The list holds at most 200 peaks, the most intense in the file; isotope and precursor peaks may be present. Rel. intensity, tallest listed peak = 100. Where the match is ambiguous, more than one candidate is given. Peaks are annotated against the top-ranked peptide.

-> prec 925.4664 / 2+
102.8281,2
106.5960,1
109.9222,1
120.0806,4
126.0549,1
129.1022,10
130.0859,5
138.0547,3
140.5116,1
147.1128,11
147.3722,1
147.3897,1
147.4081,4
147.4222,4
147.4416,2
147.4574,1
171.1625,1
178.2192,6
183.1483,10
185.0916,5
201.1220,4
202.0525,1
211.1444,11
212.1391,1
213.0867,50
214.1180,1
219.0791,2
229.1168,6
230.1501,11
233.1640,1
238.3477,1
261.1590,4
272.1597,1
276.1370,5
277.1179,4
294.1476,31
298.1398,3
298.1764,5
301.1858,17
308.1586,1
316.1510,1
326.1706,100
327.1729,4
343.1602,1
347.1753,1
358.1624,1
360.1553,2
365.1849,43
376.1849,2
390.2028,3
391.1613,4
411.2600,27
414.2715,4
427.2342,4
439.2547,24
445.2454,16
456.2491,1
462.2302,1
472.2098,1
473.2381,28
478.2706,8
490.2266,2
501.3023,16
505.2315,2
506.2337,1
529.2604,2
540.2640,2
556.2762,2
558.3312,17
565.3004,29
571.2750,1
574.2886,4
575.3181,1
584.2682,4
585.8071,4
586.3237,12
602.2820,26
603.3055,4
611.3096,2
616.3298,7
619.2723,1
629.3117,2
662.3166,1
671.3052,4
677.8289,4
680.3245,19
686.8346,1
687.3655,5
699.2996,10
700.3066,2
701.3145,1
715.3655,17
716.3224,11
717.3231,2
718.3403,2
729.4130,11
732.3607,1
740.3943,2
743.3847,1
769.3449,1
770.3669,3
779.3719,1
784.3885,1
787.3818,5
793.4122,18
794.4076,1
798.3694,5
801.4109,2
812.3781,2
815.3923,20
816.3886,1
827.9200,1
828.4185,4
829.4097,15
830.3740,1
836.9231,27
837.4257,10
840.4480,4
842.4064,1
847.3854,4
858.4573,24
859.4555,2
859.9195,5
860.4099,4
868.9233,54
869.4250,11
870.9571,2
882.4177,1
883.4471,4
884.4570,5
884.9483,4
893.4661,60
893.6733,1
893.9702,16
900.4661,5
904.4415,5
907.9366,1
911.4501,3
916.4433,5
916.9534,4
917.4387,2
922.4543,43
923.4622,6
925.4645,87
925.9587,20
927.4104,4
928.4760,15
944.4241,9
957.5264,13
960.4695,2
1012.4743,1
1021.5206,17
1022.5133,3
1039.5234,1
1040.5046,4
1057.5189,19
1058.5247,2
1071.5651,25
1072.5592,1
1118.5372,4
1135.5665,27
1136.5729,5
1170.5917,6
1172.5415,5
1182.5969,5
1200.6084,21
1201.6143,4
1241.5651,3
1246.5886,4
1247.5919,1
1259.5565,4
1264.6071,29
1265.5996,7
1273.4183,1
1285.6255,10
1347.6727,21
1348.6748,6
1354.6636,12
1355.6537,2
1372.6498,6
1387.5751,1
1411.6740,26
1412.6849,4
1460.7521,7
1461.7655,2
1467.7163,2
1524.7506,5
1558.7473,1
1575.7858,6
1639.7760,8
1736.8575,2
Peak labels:
326.1706,b3
925.4645,p++
893.4661,p-CH4SO++
868.9233,y15++
213.0867,internal PD
922.4543,y8
365.1849,y3
294.1476,y2
565.3004,y5
1264.6071,y11
473.2381,internal PDLF
836.9231,y15-CH4SO++
1135.5665,y10
411.2600,a4
1411.6740,y12
602.2820,internal PDLFE
1071.5651,y10-CH4SO
858.4573,y8-CH4SO
439.2547,b4
1347.6727,y12-CH4SO
1200.6084,y11-CH4SO
925.9587,p++ 13C
680.3245,y6
1057.5189,b9
793.4122,y7
558.3312,a5
301.1858,y3-CH4SO
715.3655,b6
1021.5206,y9
501.3023,y5-CH4SO
893.9702,p-CH4SO++ 13C
928.4760,b8
829.4097,b7
957.5264,y9-CH4SO
586.3237,b5
211.1444,b2
147.1128,y1
716.3224,internal PDLFEN
230.1501,y2-CH4SO
869.4250,y15++ 13C
729.4130,y7-CH4SO
183.1483,a2
1285.6255,b11
129.1022,y1-H2O
837.4257,y15-CH4SO++ 13C
478.2706,y4
1639.7760,y14
616.3298,y6-CH4SO
1460.7521,y13-CH4SO
1265.5996,y11 13C
1372.6498,b12
229.1168,internal DL
923.4622,y8 13C
1170.5917,b10
1348.6748,y12-CH4SO 13C
1575.7858,y14-CH4SO
859.9195,y15-H2O++
1524.7506,y13
298.1764,a3
904.4415,y8-H2O
687.3655,a6
1136.5729,y10 13C
130.0859,y1-NH3
276.1370,y2-H2O
185.0916,internal PD-CO
1118.5372,y10-NH3
277.1179,y2-NH3
120.0806,imm F
414.2715,y4-CH4SO
261.1590,internal LF
391.1613,internal FEN
1412.6849,y12 13C
327.1729,b3 13C
1246.5886,y11-H2O
860.4099,y15-NH3++
201.1220,internal SI
1201.6143,y11-CH4SO 13C
1022.5133,y9 13C
911.4501,b8-NH3
390.2028,internal LFE
298.1398,internal LDS-H2O
801.4109,a7
1058.5247,b9 13C
859.4555,y8-CH4SO 13C
490.2266,internal FENV
1461.7655,y13-CH4SO 13C
219.0791,internal AM(+15.99)
376.1849,internal DLF
717.3231,internal PDLFEN 13C
812.3781,b7-NH3
505.2315,internal DLFE
1072.5592,y10-CH4SO 13C
358.1624,internal ELD
343.1602,internal ENV
347.1753,y3-H2O
794.4076,y7 13C
662.3166,y6-H2O
472.2098,internal ENVE
308.1586,b3-H2O
1247.5919,y11-H2O 13C
233.1640,internal LF-CO
214.1180,internal NV
316.1510,internal LDS
456.2491,internal NVEL
272.1597,internal SIA
Proposed peptide: IPDLFENVELDSIAM(+15.99)K
Estimated probability: 99%
Elemental formula: C82H132N18O28S
Monoisotopic mass: 1848.9179 Da
Error: +0.2 ppm
Bonds covered: 15 of 15
Stretches of unproven order: none

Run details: Sample details: run type: standard; material: synthetic tryptic peptide pool. Mass spectrometer Orbitrap Fusion ETD, fragmentation HCD. The peptides are synthetic standards.